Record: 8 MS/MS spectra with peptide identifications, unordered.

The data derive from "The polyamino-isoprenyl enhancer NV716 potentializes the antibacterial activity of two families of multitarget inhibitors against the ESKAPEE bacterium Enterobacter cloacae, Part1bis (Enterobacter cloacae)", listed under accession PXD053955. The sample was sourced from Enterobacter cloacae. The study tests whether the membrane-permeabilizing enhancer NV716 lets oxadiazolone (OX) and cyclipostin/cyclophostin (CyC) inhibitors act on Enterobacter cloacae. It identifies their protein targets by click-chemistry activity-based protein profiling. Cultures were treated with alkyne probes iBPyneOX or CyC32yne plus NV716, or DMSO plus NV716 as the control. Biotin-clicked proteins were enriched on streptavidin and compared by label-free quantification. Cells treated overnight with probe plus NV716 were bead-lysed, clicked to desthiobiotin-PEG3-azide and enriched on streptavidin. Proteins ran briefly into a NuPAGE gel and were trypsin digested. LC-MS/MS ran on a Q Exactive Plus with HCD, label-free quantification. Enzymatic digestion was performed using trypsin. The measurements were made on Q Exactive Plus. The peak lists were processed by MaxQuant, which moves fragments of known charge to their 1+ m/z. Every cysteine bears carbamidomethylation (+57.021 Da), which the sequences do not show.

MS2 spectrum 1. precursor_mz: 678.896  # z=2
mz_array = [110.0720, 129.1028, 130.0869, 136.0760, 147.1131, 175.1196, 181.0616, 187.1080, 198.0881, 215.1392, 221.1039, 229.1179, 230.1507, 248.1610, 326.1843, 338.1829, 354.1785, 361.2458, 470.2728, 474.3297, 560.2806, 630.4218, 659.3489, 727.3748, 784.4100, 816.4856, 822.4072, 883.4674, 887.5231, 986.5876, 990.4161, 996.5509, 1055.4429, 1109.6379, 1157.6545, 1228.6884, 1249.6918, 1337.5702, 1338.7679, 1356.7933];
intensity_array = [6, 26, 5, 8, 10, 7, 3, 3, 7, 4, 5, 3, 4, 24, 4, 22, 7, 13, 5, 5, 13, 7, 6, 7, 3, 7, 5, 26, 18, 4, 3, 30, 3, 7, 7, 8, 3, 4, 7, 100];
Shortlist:
#1 KAGNVAADGVIITK (confidence 99%)
Intensity explained: 74%
Fragment annotation: 1356.79 is parent | 996.55 is b11 | 129.10 is y1-18 | 883.47 is b10 | 248.16 is y2 | 887.52 is y9 | 361.25 is y3 | 147.11 is y1 | 1228.69 is y13 | 630.42 is y6 | 1109.64 is b12 | 1157.65 is y12 | 816.49 is y8 | 354.18 is b4-17 | 727.37 is b8 | 470.27 is b5 | 474.33 is y4 | 130.09 is y1-17 | 230.15 is y2-18 | 986.59 is y10 | 215.14 is int. IT

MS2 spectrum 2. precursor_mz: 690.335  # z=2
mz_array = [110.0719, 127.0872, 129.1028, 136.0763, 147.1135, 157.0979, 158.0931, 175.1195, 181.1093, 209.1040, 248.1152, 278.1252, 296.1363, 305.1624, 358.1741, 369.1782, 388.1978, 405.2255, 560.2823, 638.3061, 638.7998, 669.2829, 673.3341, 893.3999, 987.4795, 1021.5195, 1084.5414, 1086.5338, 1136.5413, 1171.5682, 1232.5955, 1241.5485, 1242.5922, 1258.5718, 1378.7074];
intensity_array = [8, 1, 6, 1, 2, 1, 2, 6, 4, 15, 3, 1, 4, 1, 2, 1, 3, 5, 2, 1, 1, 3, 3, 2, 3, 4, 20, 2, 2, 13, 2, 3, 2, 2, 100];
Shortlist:
#1 HASPPVAQAWCR (confidence 90%)
Intensity explained: 34%
Fragment annotation: 1084.54 is y9 | 209.10 is b2 | 1171.57 is y10 | 110.07 is H immonium | 175.12 is y1 | 181.11 is a2 | 296.14 is b3 | 987.48 is y8 | 1242.59 is y11 | 158.09 is y1-17 | 278.13 is b3-18

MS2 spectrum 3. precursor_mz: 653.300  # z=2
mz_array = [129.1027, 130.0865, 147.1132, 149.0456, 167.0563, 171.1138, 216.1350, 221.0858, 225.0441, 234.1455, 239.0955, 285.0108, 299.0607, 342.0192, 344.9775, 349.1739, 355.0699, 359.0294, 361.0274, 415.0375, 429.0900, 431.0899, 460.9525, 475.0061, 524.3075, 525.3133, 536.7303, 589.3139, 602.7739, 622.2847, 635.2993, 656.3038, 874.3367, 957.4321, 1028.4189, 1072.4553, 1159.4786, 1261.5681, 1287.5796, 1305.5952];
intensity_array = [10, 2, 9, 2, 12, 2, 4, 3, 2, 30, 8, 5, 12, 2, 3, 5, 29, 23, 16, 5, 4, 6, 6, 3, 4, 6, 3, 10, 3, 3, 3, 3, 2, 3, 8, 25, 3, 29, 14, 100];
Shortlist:
#1 TPGREDATEDSK (confidence 90%)
Intensity explained: 48%
Fragment annotation: 1305.60 is parent | 234.15 is y2 | 1072.46 is b10 | 129.10 is y1-18 | 147.11 is y1 | 349.17 is y3 | 216.14 is y2-18 | 656.30 is b6 | 602.77 is y11^2 | 957.43 is b9 | 1159.48 is b11 | 536.73 is b10^2 | 171.11 is a2 | 130.09 is y1-17

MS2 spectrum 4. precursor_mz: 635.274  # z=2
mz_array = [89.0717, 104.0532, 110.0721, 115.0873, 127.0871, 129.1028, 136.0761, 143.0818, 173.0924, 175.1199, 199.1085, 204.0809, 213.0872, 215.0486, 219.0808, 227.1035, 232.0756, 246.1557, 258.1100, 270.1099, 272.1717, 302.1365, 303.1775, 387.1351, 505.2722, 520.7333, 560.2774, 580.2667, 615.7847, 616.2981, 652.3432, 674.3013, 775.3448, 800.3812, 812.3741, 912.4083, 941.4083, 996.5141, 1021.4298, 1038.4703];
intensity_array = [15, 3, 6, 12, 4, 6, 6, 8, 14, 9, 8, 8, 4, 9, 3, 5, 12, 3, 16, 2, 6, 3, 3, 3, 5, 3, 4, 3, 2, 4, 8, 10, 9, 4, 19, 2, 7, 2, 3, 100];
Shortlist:
#1 ACPECFTTQR (confidence 99%)
Intensity explained: 53%
Fragment annotation: 1038.47 is y8 | 812.37 is y6 | 232.08 is b2 | 175.12 is y1 | 204.08 is a2 | 199.11 is int. PE-28 | 652.34 is y5 | 941.41 is y7 | 227.10 is int. PE | 505.27 is y4 | 387.14 is int. CPE | 303.18 is y2

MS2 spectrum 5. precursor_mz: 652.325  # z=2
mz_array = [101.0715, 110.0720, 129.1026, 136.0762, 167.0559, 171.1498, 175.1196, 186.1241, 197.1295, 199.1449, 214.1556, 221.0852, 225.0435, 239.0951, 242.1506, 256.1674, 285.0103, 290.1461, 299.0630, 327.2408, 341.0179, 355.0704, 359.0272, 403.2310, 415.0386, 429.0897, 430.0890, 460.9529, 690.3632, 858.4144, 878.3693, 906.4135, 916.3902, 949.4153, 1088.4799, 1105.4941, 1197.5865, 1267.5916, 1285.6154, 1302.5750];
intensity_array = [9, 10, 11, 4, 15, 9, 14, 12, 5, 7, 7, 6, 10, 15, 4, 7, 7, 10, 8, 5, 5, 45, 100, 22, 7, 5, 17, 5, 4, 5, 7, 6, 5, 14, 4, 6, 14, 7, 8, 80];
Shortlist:
#1 QLLQWMVDDR (confidence 90%)
Intensity explained: 12%
Fragment annotation: 175.12 is y1 | 949.42 is y7 | 290.15 is y2 | 101.07 is a1 | 214.16 is a2 | 327.24 is a3 | 242.15 is b2

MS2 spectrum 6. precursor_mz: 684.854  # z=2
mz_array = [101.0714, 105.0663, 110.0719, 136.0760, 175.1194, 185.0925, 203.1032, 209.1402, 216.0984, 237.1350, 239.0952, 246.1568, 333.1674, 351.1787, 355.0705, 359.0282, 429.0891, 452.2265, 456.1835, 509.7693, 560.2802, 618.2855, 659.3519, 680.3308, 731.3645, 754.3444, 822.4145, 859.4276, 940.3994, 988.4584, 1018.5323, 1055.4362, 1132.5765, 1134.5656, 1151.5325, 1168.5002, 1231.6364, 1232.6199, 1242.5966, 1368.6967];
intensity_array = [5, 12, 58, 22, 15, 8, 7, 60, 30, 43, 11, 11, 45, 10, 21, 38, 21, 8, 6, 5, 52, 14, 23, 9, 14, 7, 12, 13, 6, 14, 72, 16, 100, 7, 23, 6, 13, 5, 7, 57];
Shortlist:
#1 HVNPQIVENYR (confidence 99%)
Intensity explained: 58%
Fragment annotation: 1132.58 is y9 | 1018.53 is y8 | 209.14 is a2 | 110.07 is H immonium | 1368.70 is parent | 333.17 is b3-18 | 237.14 is b2 | 136.08 is Y immonium | 175.12 is y1 | 1231.64 is y10 | 351.18 is b3 | 680.33 is y5 | 452.23 is y3 | 101.07 is Q immonium | 509.77 is y8^2

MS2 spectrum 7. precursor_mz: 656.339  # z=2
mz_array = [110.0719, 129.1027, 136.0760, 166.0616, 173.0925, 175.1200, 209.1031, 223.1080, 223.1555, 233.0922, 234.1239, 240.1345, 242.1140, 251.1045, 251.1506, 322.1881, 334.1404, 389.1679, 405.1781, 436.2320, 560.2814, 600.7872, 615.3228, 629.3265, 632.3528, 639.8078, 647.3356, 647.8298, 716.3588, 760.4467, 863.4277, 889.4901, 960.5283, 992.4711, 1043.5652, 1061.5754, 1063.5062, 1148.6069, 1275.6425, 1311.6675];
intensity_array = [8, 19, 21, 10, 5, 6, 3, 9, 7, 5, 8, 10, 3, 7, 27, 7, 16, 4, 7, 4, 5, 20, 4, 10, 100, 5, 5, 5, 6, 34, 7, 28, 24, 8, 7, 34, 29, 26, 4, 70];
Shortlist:
#1 YSTAEKPVFNR (confidence 99%)
Intensity explained: 69%
Fragment annotation: 632.35 is y5 | 1311.67 is parent | 1061.58 is y9 | 760.45 is y6 | 889.49 is y7 | 1148.61 is y10 | 960.53 is y8 | 136.08 is Y immonium | 334.14 is b3-18 | 223.11 is a2 | 1043.57 is y9-18 | 405.18 is b4-18 | 251.10 is b2 | 175.12 is y1 | 173.09 is int. TA | 647.83 is parent-17^2 | 647.34 is parent-18^2 | 233.09 is b2-18 | 560.28 is b10-18^2 | 436.23 is y3 | 615.32 is y5-17 | 389.17 is int. STAE

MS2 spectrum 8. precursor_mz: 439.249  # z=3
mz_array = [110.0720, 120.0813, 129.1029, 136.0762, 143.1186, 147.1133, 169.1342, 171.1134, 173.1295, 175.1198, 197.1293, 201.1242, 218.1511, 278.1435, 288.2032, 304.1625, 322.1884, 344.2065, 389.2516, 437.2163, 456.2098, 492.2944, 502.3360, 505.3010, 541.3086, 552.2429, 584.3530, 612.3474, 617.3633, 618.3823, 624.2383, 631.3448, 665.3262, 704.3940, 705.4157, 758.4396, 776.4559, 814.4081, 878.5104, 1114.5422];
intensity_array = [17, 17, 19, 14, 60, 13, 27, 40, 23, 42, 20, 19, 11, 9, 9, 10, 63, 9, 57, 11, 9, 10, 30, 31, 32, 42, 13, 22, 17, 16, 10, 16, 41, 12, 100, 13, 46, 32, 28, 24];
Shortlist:
#1 VRVEGASDITLR (confidence 99%)
Intensity explained: 26%
Fragment annotation: 389.25 is y3 | 175.12 is y1 | 814.41 is b8 | 541.31 is b5 | 502.34 is y4 | 612.35 is b6 | 617.36 is y5 | 584.35 is a6 | 704.39 is y6 | 288.20 is y2